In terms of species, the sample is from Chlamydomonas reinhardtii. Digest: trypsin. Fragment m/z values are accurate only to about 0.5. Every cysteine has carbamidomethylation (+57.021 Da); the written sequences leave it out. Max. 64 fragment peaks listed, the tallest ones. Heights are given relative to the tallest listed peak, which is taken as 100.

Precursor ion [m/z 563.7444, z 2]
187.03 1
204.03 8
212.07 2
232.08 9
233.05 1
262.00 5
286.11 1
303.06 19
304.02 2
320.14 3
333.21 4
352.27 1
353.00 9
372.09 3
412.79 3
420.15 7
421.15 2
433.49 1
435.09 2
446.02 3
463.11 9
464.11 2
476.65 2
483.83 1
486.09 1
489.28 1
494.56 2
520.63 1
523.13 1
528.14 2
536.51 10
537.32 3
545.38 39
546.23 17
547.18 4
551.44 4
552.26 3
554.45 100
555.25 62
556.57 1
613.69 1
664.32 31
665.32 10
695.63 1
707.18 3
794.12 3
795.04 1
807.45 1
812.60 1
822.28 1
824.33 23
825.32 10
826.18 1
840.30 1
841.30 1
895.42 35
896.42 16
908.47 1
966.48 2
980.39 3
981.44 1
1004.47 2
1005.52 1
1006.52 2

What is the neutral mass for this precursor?
The value is 1125.474 Da, the product of (m/z − 1.00728) and 2.

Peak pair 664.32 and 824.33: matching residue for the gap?
For a gap of 160.01, the match is cysteine (C) with carbamidomethylation, with residue mass 160.03.

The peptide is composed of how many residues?
9 residues in total.

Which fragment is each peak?
554.45: precursor-H2O 2+, 895.42: y7, 664.32: y5, 824.33: y6, 303.06: b3, 896.42: y7 13C, 665.32: y5 13C, 825.32: y6 13C, 463.11: b4, 232.08: b2, 204.03: a2, 420.15: y3, 333.21: y2, 707.18: b6, 412.79: y6 2+, 980.39: b8, 794.12: b7, 966.48: y8, 435.09: a4, 464.11: b4 13C, 421.15: y3 13C, 795.04: b7 13C, 981.44: b8 13C

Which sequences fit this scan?
CAACPFSWK
Estimated confidence: 99%
Runners-up: none